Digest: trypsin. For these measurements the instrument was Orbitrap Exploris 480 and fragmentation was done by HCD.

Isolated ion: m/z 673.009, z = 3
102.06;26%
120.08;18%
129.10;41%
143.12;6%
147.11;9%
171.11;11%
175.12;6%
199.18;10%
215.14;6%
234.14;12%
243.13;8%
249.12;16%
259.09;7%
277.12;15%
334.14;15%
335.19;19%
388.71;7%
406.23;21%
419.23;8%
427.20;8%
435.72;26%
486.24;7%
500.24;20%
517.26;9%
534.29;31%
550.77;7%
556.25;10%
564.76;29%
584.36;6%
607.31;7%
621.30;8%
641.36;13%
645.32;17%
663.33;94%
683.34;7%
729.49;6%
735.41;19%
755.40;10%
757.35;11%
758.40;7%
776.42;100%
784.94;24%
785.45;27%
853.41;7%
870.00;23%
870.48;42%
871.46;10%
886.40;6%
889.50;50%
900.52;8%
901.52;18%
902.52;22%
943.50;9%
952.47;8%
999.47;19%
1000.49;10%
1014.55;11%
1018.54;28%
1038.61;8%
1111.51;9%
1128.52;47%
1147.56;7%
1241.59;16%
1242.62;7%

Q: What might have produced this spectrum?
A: LGVKDQNDEELLEQATSK (very strong, 99%)

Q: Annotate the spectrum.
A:
y7	776.42
y6	663.33
y8	889.50
b10	1128.52
y1-18	129.10
y5	534.29
b10^2	564.76
y9	1018.54
imm. E	102.06
b8^2	435.72
y4	406.23
b9^2	500.24
y3	335.19
b9	999.47
y6-18	645.32
b11	1241.59
b6	641.36
y2	234.14
b2	171.11
b10-17^2	556.25
b7	755.40
y1	147.11
y5-17	517.26
internal EL	243.13
b8-17^2	427.20
b11^2	621.30
y17^2	952.47
b8-17	853.41
internal EE	259.09
y7^2	388.71
a2	143.12
internal EL-28	215.14

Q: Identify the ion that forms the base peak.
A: That's y7 at m/z 776.42, in other words the last 7 residues (LEQATSK), charge 1+.

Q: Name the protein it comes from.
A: Leucine--tRNA ligase (leuS, A0A8T4CJW6, Methanococcus maripaludis), residues 385 to 402 (shared; other genes: 1).

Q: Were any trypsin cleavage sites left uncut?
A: 1: after K4.

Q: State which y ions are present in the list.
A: y1, y2, y3, y4, y5, y6, y7, y8, y9 and y17.